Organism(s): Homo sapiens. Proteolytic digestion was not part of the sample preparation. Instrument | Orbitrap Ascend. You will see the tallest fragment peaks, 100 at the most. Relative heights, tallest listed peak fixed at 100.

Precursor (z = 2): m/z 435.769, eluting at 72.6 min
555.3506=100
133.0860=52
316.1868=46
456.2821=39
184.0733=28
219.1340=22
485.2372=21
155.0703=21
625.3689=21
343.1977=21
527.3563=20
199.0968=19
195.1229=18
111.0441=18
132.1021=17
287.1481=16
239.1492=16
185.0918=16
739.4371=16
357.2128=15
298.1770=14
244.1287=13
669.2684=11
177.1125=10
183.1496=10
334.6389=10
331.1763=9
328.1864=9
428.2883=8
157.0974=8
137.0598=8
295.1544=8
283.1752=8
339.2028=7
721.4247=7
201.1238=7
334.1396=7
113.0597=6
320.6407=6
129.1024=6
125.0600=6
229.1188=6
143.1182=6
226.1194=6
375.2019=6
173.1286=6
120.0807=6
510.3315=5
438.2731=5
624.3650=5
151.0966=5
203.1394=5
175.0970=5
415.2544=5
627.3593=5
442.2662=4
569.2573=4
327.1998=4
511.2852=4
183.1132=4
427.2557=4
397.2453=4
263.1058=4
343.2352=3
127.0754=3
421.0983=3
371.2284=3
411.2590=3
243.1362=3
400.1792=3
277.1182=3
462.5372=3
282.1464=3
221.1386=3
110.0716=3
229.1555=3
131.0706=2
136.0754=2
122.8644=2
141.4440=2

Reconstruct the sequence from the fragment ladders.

Taking the precursor at m/z 435.769 with its charge of 2+, we get a neutral mass of 869.523 Da.

y series, reading in from the C-terminus, initial value water plus a proton (19.018):
y1 132.1021: +113.0843 = L/I
y2 219.1340: +87.0319 = S
y3 316.1868: +97.0528 = P
y4 415.2544: +99.0676 = V
Remainder from the last y ion to MH+: 455.28 = a gap, not read here

The b ladder begins at 1.007 (a proton) and is read from the N-terminus:
b2 244.1287: +243.1214 = a gap consistent with D + K, or R + S
b3 357.2128: +113.0841 = L/I
b4 456.2821: +99.0693 = V
b5 555.3506: +99.0685 = V
b7 739.4371: +184.0865 = a gap consistent with P + S
Delta mass, final b ion to full peptide (MH+ minus water): 113.08 = L/I

The steps fix [gap 243.1214]LVVPSL, where a mass stands for residues that they leave open. Read L as L or I.

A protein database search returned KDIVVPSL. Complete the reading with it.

- KD: calculated 243.122, observed 243.1214
The peptide's calculated mass is 869.522 Da.

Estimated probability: 99%
Fragment annotation:
| m/z | ion |
|---|---|
| 132.1021 | y1+ |
| 201.1238 | y2-H2O+ |
| 219.1340 | y2+ |
| 226.1194 | b2-H2O+ |
| 244.1287 | b2+ |
| 298.1770 | y3-H2O+ |
| 316.1868 | y3+ |
| 328.1864 | int DIV |
| 339.2028 | b3-H2O+ |
| 357.2128 | b3+ |
| 397.2453 | y4-H2O+ |
| 415.2544 | y4+ |
| 427.2557 | precursor-NH3++ |
| 428.2883 | a4+ |
| 438.2731 | b4-H2O+ |
| 456.2821 | b4+ |
| 527.3563 | a5+ |
| 555.3506 | b5+ |
| 721.4247 | b7-H2O+ |
| 739.4371 | b7+ |